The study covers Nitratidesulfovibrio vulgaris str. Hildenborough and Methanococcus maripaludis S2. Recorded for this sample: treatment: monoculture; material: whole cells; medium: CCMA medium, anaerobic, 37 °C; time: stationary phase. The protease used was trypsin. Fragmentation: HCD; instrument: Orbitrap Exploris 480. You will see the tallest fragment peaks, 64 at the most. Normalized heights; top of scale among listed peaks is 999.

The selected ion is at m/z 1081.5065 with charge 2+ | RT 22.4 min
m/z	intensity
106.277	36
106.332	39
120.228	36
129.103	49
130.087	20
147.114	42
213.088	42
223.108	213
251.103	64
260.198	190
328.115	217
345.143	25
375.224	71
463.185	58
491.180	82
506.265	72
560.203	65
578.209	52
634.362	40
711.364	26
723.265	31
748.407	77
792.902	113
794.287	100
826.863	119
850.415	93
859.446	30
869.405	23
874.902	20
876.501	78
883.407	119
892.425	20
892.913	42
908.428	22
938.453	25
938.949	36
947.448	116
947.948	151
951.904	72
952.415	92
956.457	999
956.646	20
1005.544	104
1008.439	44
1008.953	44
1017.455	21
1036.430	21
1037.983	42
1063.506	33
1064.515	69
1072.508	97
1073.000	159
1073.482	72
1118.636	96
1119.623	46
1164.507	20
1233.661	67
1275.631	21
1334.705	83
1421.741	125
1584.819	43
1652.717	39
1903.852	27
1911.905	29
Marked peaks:
mz,ion
147.11,y1 +K
260.20,y2 +L
375.22,y3 +D
506.27,y4 +M
634.36,y5 +K
748.41,y6 +N
876.50,y7 +K
1005.54,y8 +E
1118.64,y9 +I
1233.66,y10 +D
1334.71,y11 +T
1421.74,y12 +S
711.36,y12^2
1584.82,y13 +Y
792.90,y13^2
850.42,y14^2 +D
1911.91,y16 +PD
956.46,y16^2
1037.98,y17^2 +Y
251.10,b2 +SY
463.19,b4 +PD
578.21,b5 +D
951.90,b16^2
1008.44,b17^2 +L
129.10,y1-18
130.09,y1-17
947.45,y16-18^2
947.95,y16-17^2
560.20,b5-18
723.27,b6-18
223.11,a2
1072.51,precursor-18^2
1073.00,precursor-17^2
213.09,int PD
328.12,int PDD
491.18,int YPDD
Best candidate: SYPDDYSTDIEKNKMDLK (99%)
Modifications: none
Theoretical neutral mass: 2160.9885 Da
Error: +4.6 ppm
Cleavages seen: 16 of 17
Organism: Methanococcus maripaludis
Measured neutral mass: 2160.998 Da